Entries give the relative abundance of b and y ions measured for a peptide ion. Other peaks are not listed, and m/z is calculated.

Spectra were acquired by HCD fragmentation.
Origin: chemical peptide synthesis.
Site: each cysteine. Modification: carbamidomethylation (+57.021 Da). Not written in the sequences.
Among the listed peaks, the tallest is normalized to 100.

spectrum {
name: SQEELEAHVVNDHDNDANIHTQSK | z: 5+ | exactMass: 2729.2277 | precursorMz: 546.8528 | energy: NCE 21
147.113	1 <y1>
216.098	100 <b2>
300.659	3 <y5++>
345.140	9 <b3>
357.201	1 <y6++>
449.741	8 <y8++>
460.548	6 <y12+++>
462.707	2 <b8++>
463.251	4 <y4>
474.183	3 <b4>
496.895	1 <b13+++>
535.238	4 <b14+++>
564.276	4 <y10++>
569.928	7 <y15+++>
587.267	1 <b5>
600.310	7 <y5>
602.950	7 <y16+++>
611.594	3 <b16+++>
621.789	11 <y11++>
648.637	8 <y17+++>
672.316	6 <y18+++>
690.319	1 <y12++>
715.330	8 <y19+++>
716.310	3 <b6>
747.832	1 <y13++>
753.025	12 <y20+++>
790.351	1 <b21+++>
804.854	2 <y14++>
854.388	1 <y15++>
}

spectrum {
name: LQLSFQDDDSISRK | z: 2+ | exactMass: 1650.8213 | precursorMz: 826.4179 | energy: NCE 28
147.113	3 <y1>
242.150	100 <b2>
303.214	3 <y2>
355.234	23 <b3>
390.246	9 <y3>
442.266	8 <b4>
503.330	3 <y4>
532.254	2 <y9++>
589.334	3 <b5>
590.362	22 <y5>
605.789	8 <y10++>
649.305	19 <y11++>
705.389	16 <y6>
705.847	62 <y12++>
717.393	3 <b6>
753.365	3 <b13++>
769.876	17 <y13++>
820.416	19 <y7>
832.420	4 <b7>
935.443	25 <y8>
947.447	4 <b8>
1062.474	4 <b9>
1063.501	29 <y9>
1210.570	26 <y10>
1297.602	45 <y11>
1410.686	35 <y12>
}

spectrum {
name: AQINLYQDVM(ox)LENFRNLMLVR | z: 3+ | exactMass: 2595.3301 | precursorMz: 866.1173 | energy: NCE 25
175.119	4 <y1>
200.103	67 <b2>
313.187	20 <b3>
427.230	13 <b4>
540.314	13 <b5>
703.377	4 <b6>
776.410	10 <y12++>
825.945	9 <y13++>
883.458	13 <y14++>
947.487	34 <y15++>
1029.019	100 <y16++>
1085.561	28 <y17++>
1142.583	67 <y18++>
1162.082	5 <b19++>
1199.125	47 <y19++>
}

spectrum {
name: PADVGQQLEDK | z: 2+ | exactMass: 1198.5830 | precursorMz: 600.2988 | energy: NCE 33
147.113	14 <y1>
169.097	48 <b2>
262.140	29 <y2>
284.124	100 <b3>
383.193	20 <b4>
391.182	13 <y3>
440.214	4 <b5>
458.740	1 <y8++>
504.266	16 <y4>
568.273	6 <b6>
632.325	10 <y5>
696.331	6 <b7>
760.384	6 <y6>
809.415	3 <b8>
817.405	54 <y7>
916.473	19 <y8>
938.458	2 <b9>
1031.500	41 <y9>
1053.485	3 <b10>
1102.537	32 <y10>
}

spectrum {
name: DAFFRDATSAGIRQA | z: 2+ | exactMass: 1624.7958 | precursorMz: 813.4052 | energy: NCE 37
187.071	19 <b2>
218.114	8 <y2>
334.140	17 <b3>
374.215	10 <y3>
544.320	11 <y5>
615.357	11 <y6>
637.309	10 <b5>
702.389	18 <y7>
704.852	22 <b13++>
720.373	21 <y13++>
752.336	18 <b6>
755.892	100 <y14++>
803.437	16 <y8>
874.474	31 <y9>
989.501	36 <y10>
1139.512	34 <b11>
1252.596	13 <b12>
}

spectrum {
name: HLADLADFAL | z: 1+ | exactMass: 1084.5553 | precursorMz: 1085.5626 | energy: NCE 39
203.139	2 <y2>
251.150	100 <b2>
322.187	13 <b3>
437.214	59 <b4>
550.298	14 <b5>
621.336	4 <b6>
736.362	13 <b7>
}